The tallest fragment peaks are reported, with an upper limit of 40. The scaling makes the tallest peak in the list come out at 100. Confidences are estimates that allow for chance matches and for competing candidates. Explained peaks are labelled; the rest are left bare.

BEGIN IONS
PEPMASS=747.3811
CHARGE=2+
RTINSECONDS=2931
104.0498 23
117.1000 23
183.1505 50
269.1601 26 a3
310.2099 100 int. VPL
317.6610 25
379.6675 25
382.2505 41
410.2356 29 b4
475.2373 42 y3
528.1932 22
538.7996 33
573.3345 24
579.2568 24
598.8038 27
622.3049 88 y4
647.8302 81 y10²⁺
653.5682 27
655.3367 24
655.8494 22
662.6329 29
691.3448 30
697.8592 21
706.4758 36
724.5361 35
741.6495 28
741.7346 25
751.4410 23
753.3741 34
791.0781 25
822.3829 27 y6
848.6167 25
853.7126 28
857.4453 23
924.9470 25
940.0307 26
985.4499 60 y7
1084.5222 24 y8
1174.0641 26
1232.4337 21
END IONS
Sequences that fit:
1) (carb)-GVPLVYEAFNWR | moderate
Precursor neutral mass: 1492.748 Da

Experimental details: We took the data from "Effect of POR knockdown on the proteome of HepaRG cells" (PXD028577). The material is from Homo sapiens. Sample details: strain: HepaRG; material: differentiated HepaRG cells; genotype: vector control. The enzyme used for digestion was trypsin. Acquisition was done on 6550 iFunnel Q-TOF LC/MS.